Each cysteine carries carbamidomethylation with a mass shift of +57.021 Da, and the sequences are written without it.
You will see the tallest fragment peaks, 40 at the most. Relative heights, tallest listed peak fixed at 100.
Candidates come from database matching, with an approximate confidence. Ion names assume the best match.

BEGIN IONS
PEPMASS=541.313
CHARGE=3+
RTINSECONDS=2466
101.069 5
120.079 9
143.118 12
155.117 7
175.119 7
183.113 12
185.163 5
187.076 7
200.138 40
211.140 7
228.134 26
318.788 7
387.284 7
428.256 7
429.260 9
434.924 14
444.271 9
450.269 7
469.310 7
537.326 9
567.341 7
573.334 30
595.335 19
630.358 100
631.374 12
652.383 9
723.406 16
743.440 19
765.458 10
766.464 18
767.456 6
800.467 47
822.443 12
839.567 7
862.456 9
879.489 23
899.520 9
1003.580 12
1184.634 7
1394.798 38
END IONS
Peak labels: 175.119 = y1 | 573.334 = y5 | 630.358 = y6 | 743.440 = y7 | 800.467 = y8 | 899.520 = y9 | 450.269 = y9^2+ | 1394.798 = y14 | 228.134 = b2 | 723.406 = b7 | 879.489 = b9 | 862.456 = b9-NH3 | 200.138 = a2
Ranking:
  NLPLVGEVGLGADLVR [90%]
Molecular formula: C72H124N20O22; Theoretical neutral mass: 1620.9199 Da; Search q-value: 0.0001

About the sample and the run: Species: Actinidia chinensis. EVs pelleted by ultracentrifugation (100000 g) from germination medium, lysed in RIPA, S-trap trypsin digestion, RP-HPLC (C18 microflow) on TripleTOF 6600+, data-dependent acquisition (Top 30). Recorded for this sample: material: extracellular vesicles from pollen; treatment: germinated pollen; medium: germination medium (10% sucrose, boric acid, calcium nitrate). Protein cleavage by trypsin. The measurements were made on TripleTOF 6600.